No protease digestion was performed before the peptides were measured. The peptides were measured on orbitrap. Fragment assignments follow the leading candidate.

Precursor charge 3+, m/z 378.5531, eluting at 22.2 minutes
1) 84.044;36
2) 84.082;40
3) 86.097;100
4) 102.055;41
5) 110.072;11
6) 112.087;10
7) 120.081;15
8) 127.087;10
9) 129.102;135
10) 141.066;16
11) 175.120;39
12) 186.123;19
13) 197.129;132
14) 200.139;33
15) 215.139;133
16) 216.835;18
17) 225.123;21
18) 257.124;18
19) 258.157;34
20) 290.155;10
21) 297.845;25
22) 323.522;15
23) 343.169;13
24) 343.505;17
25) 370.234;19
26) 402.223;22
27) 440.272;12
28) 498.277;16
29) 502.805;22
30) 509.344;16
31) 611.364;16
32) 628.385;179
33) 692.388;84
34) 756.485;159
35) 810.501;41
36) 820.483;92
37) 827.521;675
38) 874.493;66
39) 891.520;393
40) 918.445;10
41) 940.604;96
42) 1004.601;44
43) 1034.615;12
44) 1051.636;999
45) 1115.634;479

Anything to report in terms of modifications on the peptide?
Yep: oxidation on M6.

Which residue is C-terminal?
Arginine [R].

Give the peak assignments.
827.521  y7-CH4SO
891.520  y7
756.485  y6-CH4SO
215.139  a2
86.097  Imm-L/I
940.604  y8-CH4SO
820.483  y6
692.388  y5
874.493  y7-NH3
1004.601  y8
102.055  a1
84.082  Imm-K-NH3
175.120  y1
84.044  Imm-E-H2O
258.157  y2-H2O
297.845  y7^3
502.805  y8^2
225.123  b2-H2O
290.155  y4^2
112.087  Imm-R-NH3

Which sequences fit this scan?
ELAKIM[+15.9949]RTR
Estimated probability: 0.99